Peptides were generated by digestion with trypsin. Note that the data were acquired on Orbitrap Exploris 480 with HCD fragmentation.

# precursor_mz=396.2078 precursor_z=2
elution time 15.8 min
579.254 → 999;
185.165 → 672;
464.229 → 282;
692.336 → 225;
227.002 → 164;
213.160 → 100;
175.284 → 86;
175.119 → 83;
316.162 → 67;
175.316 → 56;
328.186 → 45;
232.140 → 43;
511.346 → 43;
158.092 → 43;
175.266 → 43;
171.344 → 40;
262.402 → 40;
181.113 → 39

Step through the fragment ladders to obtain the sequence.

Given a precursor m/z of 396.2078 and a charge of 2+, the neutral mass equals 790.401 Da.

Stepping through the y ions from the C-terminus, beginning from water plus a proton (19.018):
y1 175.119: +156.101 = R
y2 232.140: +57.021 = G
y4 464.229: +232.089 = maybe M + T; order not shown
y5 579.254: +115.025 = D
y6 692.336: +113.082 = L/I
How far from the last y ion to MH+? 99.07 = V

Beginning at a proton (1.007), read the b ions from the N-terminus:
b2 213.160: +212.153 = maybe L/I + V; order not shown
b3 328.186: +115.026 = D

Partial sequence: VLD[232.089]GR. Each L may be isoleucine.

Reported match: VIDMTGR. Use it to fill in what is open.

232.089 Da is MT, whose residues add up to 232.088.
Peptide mass: 790.401 Da (calculated).

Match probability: 0.99
Peaks accounted for:
mz,ion
175.119,y1
232.140,y2
464.229,y4
579.254,y5
692.336,y6
213.160,b2
328.186,b3
158.092,y1-NH3
316.162,y3-NH3
185.165,a2